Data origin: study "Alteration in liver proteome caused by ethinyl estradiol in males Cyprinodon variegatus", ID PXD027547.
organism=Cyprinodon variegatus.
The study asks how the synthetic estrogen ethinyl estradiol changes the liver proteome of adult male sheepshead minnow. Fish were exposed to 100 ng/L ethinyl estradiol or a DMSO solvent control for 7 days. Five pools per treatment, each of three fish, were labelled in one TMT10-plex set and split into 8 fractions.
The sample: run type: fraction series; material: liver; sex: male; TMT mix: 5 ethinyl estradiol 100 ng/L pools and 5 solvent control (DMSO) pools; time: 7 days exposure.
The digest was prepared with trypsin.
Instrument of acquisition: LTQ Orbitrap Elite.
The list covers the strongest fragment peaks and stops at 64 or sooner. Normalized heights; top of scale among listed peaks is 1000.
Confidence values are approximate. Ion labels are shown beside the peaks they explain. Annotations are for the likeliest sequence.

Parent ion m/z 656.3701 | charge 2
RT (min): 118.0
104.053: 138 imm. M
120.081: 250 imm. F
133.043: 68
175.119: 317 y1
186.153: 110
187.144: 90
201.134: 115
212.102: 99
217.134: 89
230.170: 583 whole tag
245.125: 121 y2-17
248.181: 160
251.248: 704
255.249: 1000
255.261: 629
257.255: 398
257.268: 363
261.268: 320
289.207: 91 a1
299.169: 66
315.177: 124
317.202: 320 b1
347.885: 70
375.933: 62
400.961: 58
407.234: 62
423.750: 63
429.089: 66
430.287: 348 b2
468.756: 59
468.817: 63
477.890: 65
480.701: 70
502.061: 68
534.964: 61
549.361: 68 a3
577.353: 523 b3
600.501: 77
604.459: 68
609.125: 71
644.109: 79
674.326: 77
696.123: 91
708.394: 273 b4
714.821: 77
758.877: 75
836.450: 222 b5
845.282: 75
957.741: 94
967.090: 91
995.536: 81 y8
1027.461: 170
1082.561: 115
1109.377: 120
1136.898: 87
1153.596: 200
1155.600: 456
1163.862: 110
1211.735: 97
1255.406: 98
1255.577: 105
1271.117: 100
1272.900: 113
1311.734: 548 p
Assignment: (tmt)-SLFMQTLSR
How sure: near certain, 98%
Chemical formula: C55[13C]4H99N14[15N]O16S | Theoretical neutral mass: 1310.7219 Da | Intensity explained: 33% | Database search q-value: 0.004 | Source protein: Coatomer subunit alpha (A0A3Q2DRP1) | Protein positions: 955-963 | Observed mass: 1310.726 Da | Residues the ladder does not order: T6-S8